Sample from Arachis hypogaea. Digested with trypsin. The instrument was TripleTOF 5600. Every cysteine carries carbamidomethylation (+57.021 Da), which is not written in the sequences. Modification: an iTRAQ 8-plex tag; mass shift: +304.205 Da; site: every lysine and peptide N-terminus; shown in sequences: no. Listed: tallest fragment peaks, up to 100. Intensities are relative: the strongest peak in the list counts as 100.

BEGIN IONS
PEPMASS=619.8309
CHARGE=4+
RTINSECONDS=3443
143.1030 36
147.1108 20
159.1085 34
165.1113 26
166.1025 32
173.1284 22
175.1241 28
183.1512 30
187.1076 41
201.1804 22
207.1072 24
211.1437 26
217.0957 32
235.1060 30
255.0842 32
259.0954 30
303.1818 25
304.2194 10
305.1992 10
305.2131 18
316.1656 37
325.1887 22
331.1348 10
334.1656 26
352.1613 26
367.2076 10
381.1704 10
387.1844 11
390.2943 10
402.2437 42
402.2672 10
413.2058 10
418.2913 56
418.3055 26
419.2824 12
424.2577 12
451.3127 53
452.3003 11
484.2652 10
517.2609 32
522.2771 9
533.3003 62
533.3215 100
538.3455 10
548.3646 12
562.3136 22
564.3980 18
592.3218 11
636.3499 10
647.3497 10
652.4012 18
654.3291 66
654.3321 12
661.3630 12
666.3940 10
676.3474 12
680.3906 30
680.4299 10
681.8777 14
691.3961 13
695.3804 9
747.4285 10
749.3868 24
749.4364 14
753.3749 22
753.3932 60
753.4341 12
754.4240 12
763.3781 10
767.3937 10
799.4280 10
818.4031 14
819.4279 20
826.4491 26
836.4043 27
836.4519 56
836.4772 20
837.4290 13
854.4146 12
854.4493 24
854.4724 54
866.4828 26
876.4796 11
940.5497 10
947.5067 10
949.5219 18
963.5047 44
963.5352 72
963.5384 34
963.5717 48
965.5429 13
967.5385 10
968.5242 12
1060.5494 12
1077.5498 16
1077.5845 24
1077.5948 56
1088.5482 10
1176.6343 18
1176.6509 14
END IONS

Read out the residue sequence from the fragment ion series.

Neutral precursor mass: 2475.294 Da, from m/z 619.8309 at charge 4+.

The y ions, taken from the C-terminus, build up from water plus a proton (19.018):
y2 303.1818: +284.1640 = a gap (could be Q + R, in either order)
y3 402.2437: +99.0619 = V
y5 654.3321: +252.0884 = a gap (could be D + H, in either order)
y6 753.3932: +99.0611 = V
y7 866.4828: +113.0896 = L/I
y8 963.5384: +97.0556 = P
y9 1077.5845: +114.0461 = N
y10 1176.6509: +99.0664 = V
MH+ - last y ion: 1299.65 = a gap of unknown composition

From a start of one proton (1.007), the b ions read from the N-terminal end:
b1 418.2913: +417.2840 = L/I with the terminal +304.21
b2 533.3215: +115.0302 = D
b3 680.3906: +147.0691 = F
b5 854.4493: +174.0587 = perhaps S + S
b6 967.5385: +113.0892 = L/I

Across the two ladders, b 967.5385 to the complement of y 1176.6509: 333.12 = a gap (could be M(+15.99) + W, in either order)

Partial sequence: LDF<gap 174.0587>L<gap 333.12>VNPLV<gap 252.0884>V<gap 284.1640>. L stands for leucine or isoleucine, which have the same mass.

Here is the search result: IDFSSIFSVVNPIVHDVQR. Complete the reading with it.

The gap of 174.0587 is SS, calculated 174.064.
The gap of 333.12 is FSV, calculated 333.169.
The gap of 252.0884 is HD, calculated 252.086.
The gap of 284.1640 is QR, calculated 284.160.
The peptide's calculated mass is 2475.343 Da.

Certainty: almost certain, 99%
Peak identities:
303.1818 → y2
305.2131 → intact tag
325.1887 → NPI internal
352.1613 → VHD internal
390.2943 → a1
402.2437 → y3
418.2913 → b1
424.2577 → VNPI internal
533.3215 → b2
652.4012 → a3
654.3321 → y5
661.3630 → PIVHDV internal
680.3906 → b3
681.8777 → y12^2+
753.3932 → y6
836.4519 → b5-H2O
854.4493 → b5
866.4828 → y7
949.5219 → b6-H2O
963.5047 → y17-H2O^2+
963.5384 → y8
967.5385 → b6
1060.5494 → y9-NH3
1077.5845 → y9
1176.6509 → y10